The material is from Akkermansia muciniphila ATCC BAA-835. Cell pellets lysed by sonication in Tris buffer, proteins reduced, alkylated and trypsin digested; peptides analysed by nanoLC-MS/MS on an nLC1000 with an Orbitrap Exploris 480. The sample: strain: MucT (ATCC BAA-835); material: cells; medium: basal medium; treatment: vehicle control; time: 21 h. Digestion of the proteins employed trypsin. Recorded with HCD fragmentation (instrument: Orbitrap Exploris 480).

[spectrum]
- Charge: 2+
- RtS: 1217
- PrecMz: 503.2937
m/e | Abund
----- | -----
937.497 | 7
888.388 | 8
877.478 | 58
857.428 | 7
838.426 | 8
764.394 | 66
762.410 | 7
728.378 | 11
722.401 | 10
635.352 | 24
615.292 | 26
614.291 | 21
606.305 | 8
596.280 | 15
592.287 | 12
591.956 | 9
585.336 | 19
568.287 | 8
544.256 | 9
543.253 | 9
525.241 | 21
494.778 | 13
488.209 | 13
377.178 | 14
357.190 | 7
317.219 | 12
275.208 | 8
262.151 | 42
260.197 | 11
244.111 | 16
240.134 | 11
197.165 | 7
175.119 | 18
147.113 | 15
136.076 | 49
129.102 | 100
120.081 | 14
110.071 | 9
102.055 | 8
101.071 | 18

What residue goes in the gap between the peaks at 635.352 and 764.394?
The step is 129.042; glutamate (E) has residue mass 129.043 and matches it.

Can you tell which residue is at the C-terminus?
Arginine, symbol R.

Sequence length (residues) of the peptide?
8 amino acid residues.

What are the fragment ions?
Imm-E (102.055), Imm-F (120.081), y1 (175.119), parent-NH3 2+ (494.778), y5 (635.352), y6 (764.394), y7 (877.478)

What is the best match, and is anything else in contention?
#1 KLEAEFIR: secure

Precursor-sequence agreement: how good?
With a calculated m/z of 503.2900, the error comes to +7.3 ppm.

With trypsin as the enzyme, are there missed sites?
Missed cleavages: 1; C-terminal to K1.

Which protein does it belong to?
SLA1 homology domain-containing protein (Amuc_1423, B2UKX2), residues 44 to 51.

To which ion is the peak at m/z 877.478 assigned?
m/z 877.478 is y7: the last 7 residues (LEAEFIR), charge 1+.